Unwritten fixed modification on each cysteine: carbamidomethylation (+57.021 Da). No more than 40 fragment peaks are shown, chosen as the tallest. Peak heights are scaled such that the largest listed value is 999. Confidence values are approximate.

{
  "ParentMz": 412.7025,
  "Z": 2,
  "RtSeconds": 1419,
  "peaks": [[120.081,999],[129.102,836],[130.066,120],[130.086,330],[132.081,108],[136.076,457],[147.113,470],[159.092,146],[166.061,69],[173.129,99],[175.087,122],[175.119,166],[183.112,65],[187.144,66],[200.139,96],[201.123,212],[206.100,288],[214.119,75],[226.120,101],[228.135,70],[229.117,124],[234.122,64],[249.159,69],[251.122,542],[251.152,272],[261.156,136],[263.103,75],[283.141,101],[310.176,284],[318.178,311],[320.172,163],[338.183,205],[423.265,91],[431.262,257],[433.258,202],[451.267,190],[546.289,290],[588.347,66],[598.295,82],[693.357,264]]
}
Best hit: MFDIGNK (prob. 0.99)
Mods: none; Formula: C36H57N9O11S; Calculated monoisotopic mass: 823.3898 Da; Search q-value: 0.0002; Precursor neutral mass: 823.390 Da; Stretches of unproven order: none
Ions assigned: 120.081 [immonium F], 129.102 [y1-H2O], 130.086 [y1-NH3], 147.113 [y1], 201.123 [internal DI-CO], 229.117 [internal DI], 251.122 [a2], 261.156 [y2], 263.103 [internal FD], 318.178 [y3], 431.262 [y4], 546.289 [y5], 693.357 [y6]

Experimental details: Proteins were cut into peptides with trypsin. Peptides were fragmented with HCD and the spectra were recorded on Q Exactive HF.